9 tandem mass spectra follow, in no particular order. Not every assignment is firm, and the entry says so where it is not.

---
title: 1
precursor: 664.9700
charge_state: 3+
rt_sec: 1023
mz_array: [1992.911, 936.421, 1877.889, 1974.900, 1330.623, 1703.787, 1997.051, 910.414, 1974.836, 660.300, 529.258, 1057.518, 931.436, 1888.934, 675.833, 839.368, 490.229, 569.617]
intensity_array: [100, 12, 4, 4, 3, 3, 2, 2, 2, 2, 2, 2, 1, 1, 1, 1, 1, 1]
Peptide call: N[Deamidated]GDNEIREKPGYEAEDR (prob. 0.70); alternatively something unlisted (prob. 0.30)
Observed mass: 1991.888 Da
Matched peaks:
y4 490.229
b9(2+) 529.258
y7 839.368
y8 936.421
b9 1057.518
b15 1703.787
y16 1877.889
prec 1992.911

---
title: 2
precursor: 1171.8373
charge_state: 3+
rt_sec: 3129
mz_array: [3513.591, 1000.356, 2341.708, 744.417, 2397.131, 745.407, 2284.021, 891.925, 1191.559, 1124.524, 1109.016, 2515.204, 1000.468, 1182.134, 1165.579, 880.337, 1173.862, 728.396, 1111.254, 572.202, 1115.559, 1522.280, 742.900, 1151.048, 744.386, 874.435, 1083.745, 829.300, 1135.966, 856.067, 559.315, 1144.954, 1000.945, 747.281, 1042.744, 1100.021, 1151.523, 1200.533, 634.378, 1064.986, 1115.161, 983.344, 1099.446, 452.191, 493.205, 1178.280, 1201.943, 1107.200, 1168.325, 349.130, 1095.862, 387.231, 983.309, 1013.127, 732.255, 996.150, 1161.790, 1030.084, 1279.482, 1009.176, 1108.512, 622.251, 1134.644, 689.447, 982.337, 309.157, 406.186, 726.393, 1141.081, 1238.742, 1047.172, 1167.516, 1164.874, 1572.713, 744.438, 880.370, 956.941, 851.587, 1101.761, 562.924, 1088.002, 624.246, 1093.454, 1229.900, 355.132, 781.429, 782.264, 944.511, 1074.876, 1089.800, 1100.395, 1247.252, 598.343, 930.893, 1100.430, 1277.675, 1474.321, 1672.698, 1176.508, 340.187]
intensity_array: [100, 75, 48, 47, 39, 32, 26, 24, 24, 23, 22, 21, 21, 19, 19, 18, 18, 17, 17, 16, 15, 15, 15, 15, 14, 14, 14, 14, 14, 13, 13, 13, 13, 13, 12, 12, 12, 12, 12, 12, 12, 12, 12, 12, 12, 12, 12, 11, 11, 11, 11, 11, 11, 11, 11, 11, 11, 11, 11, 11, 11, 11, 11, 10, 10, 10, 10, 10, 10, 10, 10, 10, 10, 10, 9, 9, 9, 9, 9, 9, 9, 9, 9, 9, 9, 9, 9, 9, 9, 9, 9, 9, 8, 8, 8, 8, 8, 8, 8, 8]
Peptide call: LFALNGQPNEEDEDPLESESSIVYDDEEENS (prob. 0.60); alternatively something unlisted (prob. 0.40)
Observed mass: 3512.490 Da
Matched peaks:
y3 349.130
b5 559.315
b6-18 598.343
b7-18 726.393
b7 744.417
y8-18 982.337
y8-17 983.309
y8-18+i 983.344
y8 1000.356
b21-18 2284.021

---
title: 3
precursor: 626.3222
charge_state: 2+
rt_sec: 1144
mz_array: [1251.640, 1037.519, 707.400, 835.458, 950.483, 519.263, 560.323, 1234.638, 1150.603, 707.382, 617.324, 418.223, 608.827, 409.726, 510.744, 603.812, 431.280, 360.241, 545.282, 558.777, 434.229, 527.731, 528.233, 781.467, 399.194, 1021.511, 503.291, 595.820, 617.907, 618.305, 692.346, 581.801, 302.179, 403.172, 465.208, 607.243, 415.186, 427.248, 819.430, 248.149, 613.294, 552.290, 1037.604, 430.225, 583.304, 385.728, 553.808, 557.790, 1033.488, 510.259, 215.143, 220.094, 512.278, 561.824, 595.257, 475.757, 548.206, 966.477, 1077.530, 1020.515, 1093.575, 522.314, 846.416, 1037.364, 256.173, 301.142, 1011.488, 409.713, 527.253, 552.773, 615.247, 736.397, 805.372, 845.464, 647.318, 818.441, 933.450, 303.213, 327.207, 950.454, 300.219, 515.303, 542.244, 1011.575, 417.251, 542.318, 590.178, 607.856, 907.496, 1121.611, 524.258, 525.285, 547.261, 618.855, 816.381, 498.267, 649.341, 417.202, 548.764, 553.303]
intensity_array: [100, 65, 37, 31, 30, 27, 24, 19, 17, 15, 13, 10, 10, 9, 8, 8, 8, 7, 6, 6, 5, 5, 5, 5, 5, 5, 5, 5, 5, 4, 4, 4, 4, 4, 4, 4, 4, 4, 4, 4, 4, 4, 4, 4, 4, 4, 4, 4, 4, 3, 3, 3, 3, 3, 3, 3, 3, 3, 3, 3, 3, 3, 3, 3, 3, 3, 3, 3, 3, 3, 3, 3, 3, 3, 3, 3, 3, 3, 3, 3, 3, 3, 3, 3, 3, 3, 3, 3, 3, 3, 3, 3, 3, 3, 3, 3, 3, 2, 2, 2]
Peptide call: TLSDQFEAK[Carbamidomethyl]R (prob. 0.70); alternatively something unlisted (prob. 0.30)
Observed mass: 1250.630 Da
Matched peaks:
b2 215.143
b3 302.179
y2 360.241
b4-18 399.194
y6-17(2+) 409.713
b4 417.202
y6(2+) 418.223
y3 431.280
y8-18(2+) 510.259
y8-17(2+) 510.744
y8(2+) 519.263
b5-18 527.253
b5-17 528.233
y4-18 542.318
y4 560.323
prec-18(2+) 617.324
b6 692.346
y5 707.382
y6-17 818.441
y6 835.458
y7-17 933.450
y7 950.483
y8 1037.519
b9 1077.530
y9 1150.603

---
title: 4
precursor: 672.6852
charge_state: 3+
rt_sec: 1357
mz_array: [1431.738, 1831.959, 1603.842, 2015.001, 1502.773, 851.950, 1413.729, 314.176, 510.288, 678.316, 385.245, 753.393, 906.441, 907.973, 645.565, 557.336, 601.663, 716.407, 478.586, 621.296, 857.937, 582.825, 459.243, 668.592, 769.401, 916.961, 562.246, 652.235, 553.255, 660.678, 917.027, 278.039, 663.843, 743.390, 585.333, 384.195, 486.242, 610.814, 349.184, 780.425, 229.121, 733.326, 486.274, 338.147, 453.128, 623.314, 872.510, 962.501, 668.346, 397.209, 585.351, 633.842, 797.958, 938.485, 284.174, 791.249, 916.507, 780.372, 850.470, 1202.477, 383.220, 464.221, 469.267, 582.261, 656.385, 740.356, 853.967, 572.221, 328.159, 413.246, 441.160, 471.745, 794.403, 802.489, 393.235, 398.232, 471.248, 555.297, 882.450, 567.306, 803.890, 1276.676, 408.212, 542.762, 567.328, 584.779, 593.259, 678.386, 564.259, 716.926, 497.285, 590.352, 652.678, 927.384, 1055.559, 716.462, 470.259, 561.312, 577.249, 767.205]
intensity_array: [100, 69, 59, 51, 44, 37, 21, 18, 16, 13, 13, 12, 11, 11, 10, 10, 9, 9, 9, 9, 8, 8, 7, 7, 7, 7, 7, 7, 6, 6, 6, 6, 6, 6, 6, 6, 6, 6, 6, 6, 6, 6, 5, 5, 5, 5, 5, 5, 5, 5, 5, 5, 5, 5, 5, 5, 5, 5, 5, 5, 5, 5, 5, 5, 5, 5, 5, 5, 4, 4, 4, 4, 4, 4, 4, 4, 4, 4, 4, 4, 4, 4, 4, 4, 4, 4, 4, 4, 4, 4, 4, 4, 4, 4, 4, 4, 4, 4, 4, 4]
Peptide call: AIEVTAPGGGSLNKKEN[Deamidated]SSR (prob. 0.75); alternatively something unlisted (prob. 0.25)
Observed mass: 2015.034 Da
Matched peaks:
b3 314.176
y3 349.184
b4 413.246
y4 464.221
a6 557.336
b6-18 567.328
b6 585.333
y5 593.259
y11(2+) 610.814
y15-17(2+) 743.390
y17(2+) 851.950
y18-17(2+) 907.973
y14-18 1413.729
y14 1431.738
y15 1502.773
y16 1603.842
y18 1831.959

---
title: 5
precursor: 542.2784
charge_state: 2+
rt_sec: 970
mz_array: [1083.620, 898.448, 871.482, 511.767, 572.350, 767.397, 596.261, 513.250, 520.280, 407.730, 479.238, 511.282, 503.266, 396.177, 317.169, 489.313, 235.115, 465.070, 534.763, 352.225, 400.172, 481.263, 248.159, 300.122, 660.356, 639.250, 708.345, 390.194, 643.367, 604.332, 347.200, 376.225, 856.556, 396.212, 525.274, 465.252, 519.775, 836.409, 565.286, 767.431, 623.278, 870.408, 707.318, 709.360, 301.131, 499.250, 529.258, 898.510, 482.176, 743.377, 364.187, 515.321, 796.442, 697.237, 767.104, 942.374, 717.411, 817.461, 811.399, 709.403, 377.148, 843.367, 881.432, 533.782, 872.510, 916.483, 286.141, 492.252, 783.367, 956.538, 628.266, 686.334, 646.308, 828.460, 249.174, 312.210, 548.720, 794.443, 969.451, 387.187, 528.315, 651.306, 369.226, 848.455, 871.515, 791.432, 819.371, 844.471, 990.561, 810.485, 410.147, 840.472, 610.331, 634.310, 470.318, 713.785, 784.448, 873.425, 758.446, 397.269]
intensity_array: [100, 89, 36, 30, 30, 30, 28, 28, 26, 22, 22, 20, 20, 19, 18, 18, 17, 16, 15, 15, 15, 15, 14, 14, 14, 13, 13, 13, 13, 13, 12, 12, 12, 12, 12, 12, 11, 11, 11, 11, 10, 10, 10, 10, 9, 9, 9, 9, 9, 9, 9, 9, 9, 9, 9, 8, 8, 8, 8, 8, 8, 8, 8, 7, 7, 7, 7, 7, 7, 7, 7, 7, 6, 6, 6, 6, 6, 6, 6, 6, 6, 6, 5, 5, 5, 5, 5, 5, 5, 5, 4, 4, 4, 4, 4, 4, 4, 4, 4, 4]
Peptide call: [Carbamidomethyl]-KMYDIQTK (prob. 0.50); alternatively K[Carbamidomethyl]MYDIQTK (prob. 0.40)
Observed mass: 1082.542 Da
Matched peaks (best match):
y2 248.159
b2 317.169
y3 376.225
y4 489.313
prec-17(2+) 533.782
y5 604.332
b5 708.345
y6 767.397
b6-17 819.371
b6 836.409
y7-17 881.432
y7 898.448

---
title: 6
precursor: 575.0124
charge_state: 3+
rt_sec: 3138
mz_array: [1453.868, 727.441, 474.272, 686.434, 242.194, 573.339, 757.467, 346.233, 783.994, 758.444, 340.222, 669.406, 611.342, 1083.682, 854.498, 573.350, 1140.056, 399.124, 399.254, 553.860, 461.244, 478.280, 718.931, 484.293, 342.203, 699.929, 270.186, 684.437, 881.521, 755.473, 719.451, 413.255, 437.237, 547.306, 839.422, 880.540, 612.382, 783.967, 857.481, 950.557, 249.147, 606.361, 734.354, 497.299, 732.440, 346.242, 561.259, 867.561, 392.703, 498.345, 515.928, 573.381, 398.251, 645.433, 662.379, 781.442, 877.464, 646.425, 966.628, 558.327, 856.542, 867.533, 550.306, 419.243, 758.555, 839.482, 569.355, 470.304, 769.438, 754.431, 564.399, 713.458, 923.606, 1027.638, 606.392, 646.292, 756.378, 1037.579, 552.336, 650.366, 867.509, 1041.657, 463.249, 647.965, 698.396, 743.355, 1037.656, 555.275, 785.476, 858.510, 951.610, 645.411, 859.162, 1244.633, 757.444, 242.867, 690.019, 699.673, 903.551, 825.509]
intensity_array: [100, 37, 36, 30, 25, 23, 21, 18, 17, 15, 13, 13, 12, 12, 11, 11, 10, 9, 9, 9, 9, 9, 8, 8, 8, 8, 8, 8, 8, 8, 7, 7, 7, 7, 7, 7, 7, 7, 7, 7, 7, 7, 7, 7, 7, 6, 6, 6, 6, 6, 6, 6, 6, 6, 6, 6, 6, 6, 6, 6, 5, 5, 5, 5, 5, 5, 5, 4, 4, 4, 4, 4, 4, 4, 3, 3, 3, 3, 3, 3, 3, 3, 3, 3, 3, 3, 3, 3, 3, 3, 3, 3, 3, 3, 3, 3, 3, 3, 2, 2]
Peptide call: [Carbamidomethyl]-VIGANKGGLVALVEGLR (prob. 0.35); alternatively something unlisted (prob. 0.65)
Observed mass: 1722.015 Da
Matched peaks:
a2 242.194
b2 270.186
b4 398.251
y4 474.272
prec-17(3+) 569.355
y5 573.339
y12(2+) 606.392
y6-17 669.406
y6 686.434
y15-17(2+) 718.931
y15(2+) 727.441
b8 754.431
y7 757.467
y16(2+) 783.967
y8-17 839.482
y8 856.542
b9 867.509
y9-18 951.610
y11 1083.682
y15 1453.868

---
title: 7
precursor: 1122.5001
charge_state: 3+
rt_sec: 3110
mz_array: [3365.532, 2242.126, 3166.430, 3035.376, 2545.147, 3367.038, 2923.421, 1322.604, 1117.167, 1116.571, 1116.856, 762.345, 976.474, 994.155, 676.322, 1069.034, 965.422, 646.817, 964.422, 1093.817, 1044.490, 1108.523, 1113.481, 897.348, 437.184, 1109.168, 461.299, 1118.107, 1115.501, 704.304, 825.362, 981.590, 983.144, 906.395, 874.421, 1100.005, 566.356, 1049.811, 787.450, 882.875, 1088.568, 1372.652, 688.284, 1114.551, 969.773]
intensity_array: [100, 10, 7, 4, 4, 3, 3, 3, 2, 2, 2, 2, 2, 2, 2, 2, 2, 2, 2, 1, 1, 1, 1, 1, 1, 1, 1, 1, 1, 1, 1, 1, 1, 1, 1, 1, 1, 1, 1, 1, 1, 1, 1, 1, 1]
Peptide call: TVMENFVAFVDKC[Carbamidomethyl]C[Carbamidomethyl]AADDK[Carbamidomethyl]EAC[Carbamidomethyl]FAVEGPK (prob. 0.20); alternatively TVMENFVAFVDKC[Carbamidomethyl]C[Carbamidomethyl]AADDKEAC[Carbamidomethyl]FAVE[Carbamidomethyl]GPK (prob. 0.05); alternatively TVMENFVAFVDKC[Carbamidomethyl]C[Carbamidomethyl]AADDKE[Carbamidomethyl]AC[Carbamidomethyl]FAVEGPK (prob. 0.05); alternatively something unlisted (prob. 0.70)
Observed mass: 3364.478 Da
Matched peaks (best match):
y11(2+) 646.817
b6-18 704.304
b13-18(2+) 762.345
b8-18 874.421
y23(2+) 1322.604
y22 2545.147

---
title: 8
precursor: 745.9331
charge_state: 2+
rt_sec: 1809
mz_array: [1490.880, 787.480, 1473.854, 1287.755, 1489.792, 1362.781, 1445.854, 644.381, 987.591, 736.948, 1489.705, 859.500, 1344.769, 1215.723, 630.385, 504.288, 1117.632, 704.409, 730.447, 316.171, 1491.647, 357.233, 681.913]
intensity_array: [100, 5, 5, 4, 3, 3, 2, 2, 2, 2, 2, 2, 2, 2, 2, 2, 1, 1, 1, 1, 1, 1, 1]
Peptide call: KFVESLGVEK[Carbamidomethyl]IGK (prob. 0.40); alternatively KFVESLGVE[Carbamidomethyl]KIGK (prob. 0.15); alternatively KFVESLGVEKIGK[Carbamidomethyl] (prob. 0.10); alternatively something unlisted (prob. 0.35)
Observed mass: 1489.852 Da
Matched peaks (best match):
b3-18 357.233
b4 504.288
b11(2+) 644.381
b6 704.409
y6 730.447
prec-18(2+) 736.948
y7 787.480
y9 987.591
y11 1215.723
b11 1287.755
b12 1344.769
y12 1362.781
prec 1490.880

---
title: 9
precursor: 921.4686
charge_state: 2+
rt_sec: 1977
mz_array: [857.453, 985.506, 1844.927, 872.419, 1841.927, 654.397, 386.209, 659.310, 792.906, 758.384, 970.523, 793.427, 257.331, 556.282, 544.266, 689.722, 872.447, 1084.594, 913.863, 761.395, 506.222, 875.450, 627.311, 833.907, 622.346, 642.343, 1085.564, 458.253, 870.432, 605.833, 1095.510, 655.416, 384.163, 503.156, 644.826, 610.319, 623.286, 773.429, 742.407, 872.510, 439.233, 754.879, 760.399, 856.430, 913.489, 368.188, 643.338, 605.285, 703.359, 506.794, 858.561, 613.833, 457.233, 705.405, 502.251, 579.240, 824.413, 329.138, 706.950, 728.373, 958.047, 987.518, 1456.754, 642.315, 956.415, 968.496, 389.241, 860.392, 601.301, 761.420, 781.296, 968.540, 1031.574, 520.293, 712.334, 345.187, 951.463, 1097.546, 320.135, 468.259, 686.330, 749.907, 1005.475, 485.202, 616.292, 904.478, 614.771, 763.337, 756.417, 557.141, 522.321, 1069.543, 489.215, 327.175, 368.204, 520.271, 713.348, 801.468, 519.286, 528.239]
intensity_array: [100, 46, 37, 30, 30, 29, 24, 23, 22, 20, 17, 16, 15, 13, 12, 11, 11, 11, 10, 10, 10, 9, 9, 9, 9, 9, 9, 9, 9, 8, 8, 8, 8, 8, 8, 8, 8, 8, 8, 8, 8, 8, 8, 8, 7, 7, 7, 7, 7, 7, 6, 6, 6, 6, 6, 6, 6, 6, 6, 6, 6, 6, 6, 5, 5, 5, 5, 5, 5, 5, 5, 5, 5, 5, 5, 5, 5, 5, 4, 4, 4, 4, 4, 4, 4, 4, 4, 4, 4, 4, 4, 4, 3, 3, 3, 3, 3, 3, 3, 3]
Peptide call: [Carbamidomethyl]-ISQASDVNLPGPSDSVAK (prob. 0.75); alternatively something unlisted (prob. 0.25)
Observed mass: 1840.923 Da
Matched peaks:
b3-18 368.188
b3 386.209
b4-18 439.233
b4 457.233
y5-17 502.251
y5 519.286
b5 544.266
b6 659.310
y7-17 686.330
y7 703.359
b7 758.384
y8 760.399
y16(2+) 792.906
y9 857.453
b8 872.419
b9-17 968.496
y10 970.523
b9 985.506
y11 1084.594
y15 1456.754

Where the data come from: The origin of the sample is Arabidopsis thaliana. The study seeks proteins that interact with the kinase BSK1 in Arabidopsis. Proteins were digested with trypsin. Instrument: timsTOF Pro, CID.